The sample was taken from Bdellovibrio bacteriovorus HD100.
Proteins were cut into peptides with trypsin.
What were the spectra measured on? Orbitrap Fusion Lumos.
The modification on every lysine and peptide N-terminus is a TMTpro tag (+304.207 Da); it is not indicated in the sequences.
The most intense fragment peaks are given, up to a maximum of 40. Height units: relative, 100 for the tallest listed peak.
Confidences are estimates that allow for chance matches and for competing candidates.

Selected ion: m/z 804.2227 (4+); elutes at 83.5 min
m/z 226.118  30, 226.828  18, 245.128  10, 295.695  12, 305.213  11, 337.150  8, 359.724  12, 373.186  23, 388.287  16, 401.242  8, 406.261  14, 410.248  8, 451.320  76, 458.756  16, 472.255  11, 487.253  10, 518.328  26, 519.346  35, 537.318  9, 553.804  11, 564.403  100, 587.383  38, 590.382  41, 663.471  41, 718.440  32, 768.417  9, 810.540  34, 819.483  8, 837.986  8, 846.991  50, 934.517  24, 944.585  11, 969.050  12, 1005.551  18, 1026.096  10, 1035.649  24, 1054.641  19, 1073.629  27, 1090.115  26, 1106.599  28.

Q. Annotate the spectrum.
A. 451.320 (y1 +K), 564.403 (y2 +L), 663.471 (y3 +V), 810.540 (y4 +F), 1035.649 (y6 +PQ), 518.328 (y6++), 1054.641 (y13++), 406.261 (b1 +T), 519.346 (b2 +I), 590.382 (b3 +A), 718.440 (b4 +Q), 819.483 (b5 +T), 934.517 (b6 +D), 1005.551 (b7 +A), 1106.599 (b8 +T), 846.991 (b11++ +PGK), 969.050 (b13++ +PF), 1090.115 (b15++ +IE), 837.986 (b11-H2O++), 226.118 (internal-PQ), 245.128 (internal-PF), 373.186 (internal-PQF), 472.255 (internal-PQFV), 487.253 (internal-PFIE), 587.383 (internal-PGK), 944.585 (internal-PGKPFI), 305.213 (whole tag)

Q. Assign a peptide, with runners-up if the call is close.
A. TIAQTDATPGKPFIEPQFVLK (confidence 0.99)